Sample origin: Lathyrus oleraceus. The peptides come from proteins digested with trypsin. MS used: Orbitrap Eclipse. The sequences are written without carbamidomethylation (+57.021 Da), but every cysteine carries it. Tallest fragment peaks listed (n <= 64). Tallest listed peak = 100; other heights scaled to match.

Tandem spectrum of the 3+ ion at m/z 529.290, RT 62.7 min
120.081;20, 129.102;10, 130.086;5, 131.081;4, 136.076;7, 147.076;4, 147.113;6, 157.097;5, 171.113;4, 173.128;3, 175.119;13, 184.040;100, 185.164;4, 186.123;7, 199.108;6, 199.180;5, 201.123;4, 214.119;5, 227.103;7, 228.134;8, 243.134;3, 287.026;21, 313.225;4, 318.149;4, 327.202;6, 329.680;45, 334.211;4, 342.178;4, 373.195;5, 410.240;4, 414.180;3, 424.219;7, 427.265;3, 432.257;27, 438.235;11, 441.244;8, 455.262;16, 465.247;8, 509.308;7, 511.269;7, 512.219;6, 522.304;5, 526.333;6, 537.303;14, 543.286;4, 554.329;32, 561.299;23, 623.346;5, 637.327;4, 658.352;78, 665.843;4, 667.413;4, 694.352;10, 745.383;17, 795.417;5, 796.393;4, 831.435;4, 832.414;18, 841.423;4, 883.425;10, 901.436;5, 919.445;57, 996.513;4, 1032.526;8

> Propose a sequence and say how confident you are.
* VGAINVISSSPESAVR	very high

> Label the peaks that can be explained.
a2 (129.102), b2 (157.097), int. AV (171.113), int. IS-CO (173.128), y1 (175.119), int. NV-CO (186.123), int. PE-CO (199.108), int. IS (201.123), int. NV (214.119), int. PE (227.103), b3 (228.134), int. INV (327.202), y6 2+ (329.680), y7 2+ (373.195), a5 (427.265), y4 (432.257), b5-NH3 (438.235), b5 (455.262), a6 (526.333), b6-NH3 (537.303), y5-H2O (543.286), b6 (554.329), y5 (561.299), y6 (658.352), b7 (667.413), y7 (745.383), y8 (832.414), y9-H2O (901.436), y9 (919.445), y10 (1032.526)